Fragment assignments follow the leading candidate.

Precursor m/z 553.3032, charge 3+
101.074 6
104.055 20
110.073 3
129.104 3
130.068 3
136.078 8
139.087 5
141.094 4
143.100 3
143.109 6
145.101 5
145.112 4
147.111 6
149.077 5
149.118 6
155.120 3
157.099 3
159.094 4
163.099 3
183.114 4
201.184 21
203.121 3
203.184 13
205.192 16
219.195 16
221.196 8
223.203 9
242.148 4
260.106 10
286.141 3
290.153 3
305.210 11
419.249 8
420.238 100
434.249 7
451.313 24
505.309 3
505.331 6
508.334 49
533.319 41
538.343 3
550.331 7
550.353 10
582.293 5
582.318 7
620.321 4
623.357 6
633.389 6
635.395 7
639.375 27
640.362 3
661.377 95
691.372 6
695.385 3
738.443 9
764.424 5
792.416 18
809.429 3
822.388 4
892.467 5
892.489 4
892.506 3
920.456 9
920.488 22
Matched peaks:
internal IQ: 242.148
internal QM: 260.106
whole tag: 305.210
b1: 420.238
y1: 451.313
y2: 508.334
b2: 533.319
y3: 639.375
b3: 661.377
y4: 738.443
a4: 764.424
b4: 792.416
Putative IDs: {"[+304.2054]-DIQMQVMGK[+304.2054]": "90%"}
Elemental formula: C57[13C]14H124N18[15N]2O20S2
Calculated monoisotopic mass: 1656.9153 Da
Precursor mass error: -16.6 ppm
Explained intensity: 54%
Bonds covered: 8 of 8
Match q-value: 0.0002
Protein match: Adenylyl cyclase-associated protein (CAP2, A0ABI7YY55)
Location: 515-523
Observed mass: 1656.888 Da
Order taken from the database: none

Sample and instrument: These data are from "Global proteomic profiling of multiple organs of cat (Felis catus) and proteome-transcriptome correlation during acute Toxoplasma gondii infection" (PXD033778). Derived from Felis catus. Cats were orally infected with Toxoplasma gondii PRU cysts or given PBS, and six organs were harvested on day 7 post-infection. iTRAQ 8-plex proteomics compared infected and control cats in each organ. Tissue lysed in urea/thiourea, trypsin digestion, 8-plex iTRAQ labelling, SCX into 20 fractions, nanoLC on C18, TripleTOF 5600 data-dependent acquisition. Recorded for this sample: time: 7 days post-infection. Protease for the digest: trypsin. The mass spectrometer was TripleTOF 5600.